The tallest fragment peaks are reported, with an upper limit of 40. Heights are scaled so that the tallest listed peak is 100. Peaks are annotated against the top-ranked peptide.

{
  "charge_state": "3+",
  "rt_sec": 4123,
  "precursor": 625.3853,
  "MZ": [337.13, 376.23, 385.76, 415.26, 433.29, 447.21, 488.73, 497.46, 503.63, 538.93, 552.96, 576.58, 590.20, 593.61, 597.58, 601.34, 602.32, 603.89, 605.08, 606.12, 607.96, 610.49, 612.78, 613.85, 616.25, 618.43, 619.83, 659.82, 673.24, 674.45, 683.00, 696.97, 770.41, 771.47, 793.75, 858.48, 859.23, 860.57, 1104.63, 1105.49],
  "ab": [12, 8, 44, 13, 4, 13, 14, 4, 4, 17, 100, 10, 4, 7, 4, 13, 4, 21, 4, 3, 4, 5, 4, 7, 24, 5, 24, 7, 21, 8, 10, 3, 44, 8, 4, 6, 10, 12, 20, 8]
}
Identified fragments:
* 376.23 = y1 +K(tmt)
* 447.21 = y2 +A
* 673.24 = y4 +PE
* 337.13 = y4++
* 770.41 = y5 +P
* 385.76 = y5++
* 415.26 = b3++ +(tmt)-K(tmt)IE
* 488.73 = b4++ +F
* 1104.63 = b5 +Q
* 552.96 = b5++
* 601.34 = b6++ +P
* 771.47 = y5 M+1
* 1105.49 = b5 M+1
Match: (tmt)-K(tmt)IEFQPPEAK(tmt) (99%)
Modifications: a TMT 6/10/11-plex tag on the N-terminus, a TMT 6/10/11-plex tag on K1 and a TMT 6/10/11-plex tag on K10
Elemental formula: C79[13C]12H147N16[15N]3O22
Monoisotopic mass: 1873.1282 Da
Precursor error: +3.1 ppm
Bonds covered: 6 of 9
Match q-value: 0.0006
Stretches of unproven order: K1-E3, P7-E8

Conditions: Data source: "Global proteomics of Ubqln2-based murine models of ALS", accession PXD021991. The study covers Homo sapiens and Mus musculus. The sample: material: hippocampus; tmt channels: Ubqln2 knockout and wild type littermates mixed; method: TMT10-plex SPS-MS3, Orbitrap Fusion; fraction: 2. Enzyme used for proteolysis: trypsin. Fragmentation | CID. Fragment m/z values are accurate only to about 0.5.